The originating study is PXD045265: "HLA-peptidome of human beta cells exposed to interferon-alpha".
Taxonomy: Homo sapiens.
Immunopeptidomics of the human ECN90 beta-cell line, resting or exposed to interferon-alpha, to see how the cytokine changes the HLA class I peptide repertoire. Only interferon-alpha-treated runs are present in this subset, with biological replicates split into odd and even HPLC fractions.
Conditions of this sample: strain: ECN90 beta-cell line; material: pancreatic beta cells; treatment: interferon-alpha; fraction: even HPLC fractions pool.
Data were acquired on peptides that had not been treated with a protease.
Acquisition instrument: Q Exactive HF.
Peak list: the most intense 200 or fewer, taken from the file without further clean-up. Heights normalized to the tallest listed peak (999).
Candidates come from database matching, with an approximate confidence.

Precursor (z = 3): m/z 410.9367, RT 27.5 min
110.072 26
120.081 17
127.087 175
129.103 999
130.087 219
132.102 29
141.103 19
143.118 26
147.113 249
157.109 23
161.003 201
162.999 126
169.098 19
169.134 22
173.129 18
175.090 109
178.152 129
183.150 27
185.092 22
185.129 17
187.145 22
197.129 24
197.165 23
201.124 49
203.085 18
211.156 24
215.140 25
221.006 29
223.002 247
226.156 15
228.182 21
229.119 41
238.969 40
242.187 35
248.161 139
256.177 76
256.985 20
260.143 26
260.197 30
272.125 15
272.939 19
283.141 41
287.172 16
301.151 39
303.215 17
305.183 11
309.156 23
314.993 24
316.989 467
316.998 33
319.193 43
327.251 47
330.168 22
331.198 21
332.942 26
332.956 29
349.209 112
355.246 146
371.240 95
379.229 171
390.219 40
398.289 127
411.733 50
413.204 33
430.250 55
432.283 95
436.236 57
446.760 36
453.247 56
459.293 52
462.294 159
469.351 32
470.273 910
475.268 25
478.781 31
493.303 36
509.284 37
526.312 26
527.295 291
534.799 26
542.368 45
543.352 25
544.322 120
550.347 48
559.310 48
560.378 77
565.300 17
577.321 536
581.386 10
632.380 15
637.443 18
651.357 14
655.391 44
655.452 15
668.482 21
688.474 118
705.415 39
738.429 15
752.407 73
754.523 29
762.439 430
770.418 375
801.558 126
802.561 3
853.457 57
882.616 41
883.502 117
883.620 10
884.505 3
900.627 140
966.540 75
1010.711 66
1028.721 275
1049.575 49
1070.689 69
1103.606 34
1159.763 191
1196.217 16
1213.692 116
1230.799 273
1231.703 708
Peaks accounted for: 147.113 y1+; 260.197 y2+; 432.283 y4+; 560.378 y5+; 688.474 y6+; 801.558 y7+; 900.627 y8+; 1028.721 y9+; 1159.763 y10+; 203.085 b2+; 430.250 b4+; 129.103 y1-H2O+; 130.087 y1-NH3+; 242.187 y2-H2O+; 542.368 y5-H2O+; 543.352 y5-NH3+; 882.616 y8-H2O+; 1010.711 y9-H2O+; 526.312 b5-NH3+; 175.090 a2+; 1230.799 precursor+; 802.561 y7+ M+1; 883.620 y8-H2O+ M+1
Call: AMKVLKKATLK, 0.99
Calculated mass: 1229.7893 Da
Error: -0.9 ppm
Matched intensity: 28%
Observed mass: 1229.788 Da
Apparently also in the isolation window: RVVDGKDLTTK [z=3] - 248.161 y2+; 256.177 b2+; 349.209 y3+; 355.246 b3+; 462.294 y4+; 470.273 b4+; 527.295 b5+; 577.321 y5+; 655.391 b6+; 705.415 y6+; 762.439 y7+; 770.418 b7+; 883.502 b8+